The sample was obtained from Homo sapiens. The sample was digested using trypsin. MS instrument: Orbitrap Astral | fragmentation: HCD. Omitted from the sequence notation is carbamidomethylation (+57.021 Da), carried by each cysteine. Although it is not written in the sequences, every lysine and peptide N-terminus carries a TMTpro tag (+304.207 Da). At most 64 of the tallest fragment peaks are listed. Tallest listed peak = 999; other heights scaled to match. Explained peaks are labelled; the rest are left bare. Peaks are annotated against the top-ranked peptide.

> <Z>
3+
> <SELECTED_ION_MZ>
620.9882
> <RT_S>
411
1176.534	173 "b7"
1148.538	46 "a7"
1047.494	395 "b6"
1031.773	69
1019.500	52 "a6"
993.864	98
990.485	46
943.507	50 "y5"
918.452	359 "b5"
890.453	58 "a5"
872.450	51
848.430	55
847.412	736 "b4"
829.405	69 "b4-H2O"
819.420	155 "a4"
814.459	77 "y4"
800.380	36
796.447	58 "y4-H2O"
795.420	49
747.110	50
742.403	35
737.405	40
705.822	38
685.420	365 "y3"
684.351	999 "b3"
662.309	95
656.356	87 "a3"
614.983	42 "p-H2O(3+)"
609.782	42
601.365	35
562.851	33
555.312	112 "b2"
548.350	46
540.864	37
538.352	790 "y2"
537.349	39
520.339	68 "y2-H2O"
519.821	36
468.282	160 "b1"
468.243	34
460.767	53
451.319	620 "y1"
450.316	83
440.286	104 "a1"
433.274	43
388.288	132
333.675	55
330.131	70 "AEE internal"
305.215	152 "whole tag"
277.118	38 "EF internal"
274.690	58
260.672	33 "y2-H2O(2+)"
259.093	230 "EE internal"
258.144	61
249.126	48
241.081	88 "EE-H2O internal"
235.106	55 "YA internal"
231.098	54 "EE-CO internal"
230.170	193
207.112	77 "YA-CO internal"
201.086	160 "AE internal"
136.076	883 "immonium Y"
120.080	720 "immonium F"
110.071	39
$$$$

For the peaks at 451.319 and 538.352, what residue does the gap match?
It works out to 87.033, which fits serine (S) (residue mass 87.032).

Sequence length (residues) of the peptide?
Length: 10 residues.

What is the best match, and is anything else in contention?
* YSEYAEEFSK	firm